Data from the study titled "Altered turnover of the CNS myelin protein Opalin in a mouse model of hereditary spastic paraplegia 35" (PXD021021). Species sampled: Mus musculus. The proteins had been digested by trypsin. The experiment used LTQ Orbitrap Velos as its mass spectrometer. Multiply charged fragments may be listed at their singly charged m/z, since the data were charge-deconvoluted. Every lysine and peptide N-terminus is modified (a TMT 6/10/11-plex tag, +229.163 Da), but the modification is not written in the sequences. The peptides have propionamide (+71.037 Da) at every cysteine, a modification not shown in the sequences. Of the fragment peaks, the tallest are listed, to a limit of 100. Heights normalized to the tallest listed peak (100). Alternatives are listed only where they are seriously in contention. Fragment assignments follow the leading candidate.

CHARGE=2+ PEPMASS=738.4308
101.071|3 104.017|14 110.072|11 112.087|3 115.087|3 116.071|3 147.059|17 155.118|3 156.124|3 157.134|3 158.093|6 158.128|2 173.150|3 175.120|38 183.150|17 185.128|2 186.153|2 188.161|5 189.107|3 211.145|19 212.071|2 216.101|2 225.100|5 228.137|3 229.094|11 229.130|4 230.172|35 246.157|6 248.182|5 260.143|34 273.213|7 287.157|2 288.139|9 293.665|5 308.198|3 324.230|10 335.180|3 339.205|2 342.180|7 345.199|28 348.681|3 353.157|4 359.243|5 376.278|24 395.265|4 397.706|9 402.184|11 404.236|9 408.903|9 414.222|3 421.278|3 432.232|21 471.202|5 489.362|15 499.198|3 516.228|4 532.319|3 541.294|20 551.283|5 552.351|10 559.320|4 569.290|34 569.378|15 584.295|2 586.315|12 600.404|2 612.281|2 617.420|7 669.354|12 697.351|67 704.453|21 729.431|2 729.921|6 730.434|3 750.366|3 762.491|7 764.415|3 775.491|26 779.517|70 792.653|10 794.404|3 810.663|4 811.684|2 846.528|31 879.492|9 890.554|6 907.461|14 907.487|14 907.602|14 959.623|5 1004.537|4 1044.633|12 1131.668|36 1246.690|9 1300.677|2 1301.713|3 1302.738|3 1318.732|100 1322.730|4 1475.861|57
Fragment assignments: [(175.12, "y1 +R"), (246.16, "y2 +A"), (359.24, "y3 +L"), (569.38, "y5 +PL"), (779.52, "y7 +PL"), (1044.63, "y9 +HQ"), (1131.67, "y10 +S"), (345.20, "b1 +D"), (432.23, "b2 +S"), (569.29, "b3 +H"), (697.35, "b4 +Q"), (794.40, "b5 +P"), (397.71, "b5++"), (907.49, "b6 +L"), (1004.54, "b7 +P"), (559.32, "b8++ +L"), (158.09, "y1-NH3"), (229.13, "y2-NH3"), (552.35, "y5-NH3"), (762.49, "y7-NH3"), (890.55, "y8-NH3"), (414.22, "b2-H2O"), (551.28, "b3-H2O"), (404.24, "a2"), (541.29, "a3"), (669.35, "a4"), (879.49, "a6"), (729.43, "precursor-H2O++"), (729.92, "precursor-NH3++"), (1475.86, "precursor"), (308.20, "internal PLP"), (324.23, "internal LPL"), (339.21, "internal QPL"), (353.16, "internal SHQ"), (395.27, "internal PLLA"), (101.07, "immonium Q"), (110.07, "immonium H"), (112.09, "immonium R-NH3"), (230.17, "intact tag")]
Best candidate: DSHQPLPLLAR (very strong, 99%)
Monoisotopic mass: 1474.8459 Da; Mass error: +0.8 ppm; Source protein: Dual specificity protein phosphatase 15 (Dusp15, Q8R4V2); Position in protein: 207-217; Organism: Mus musculus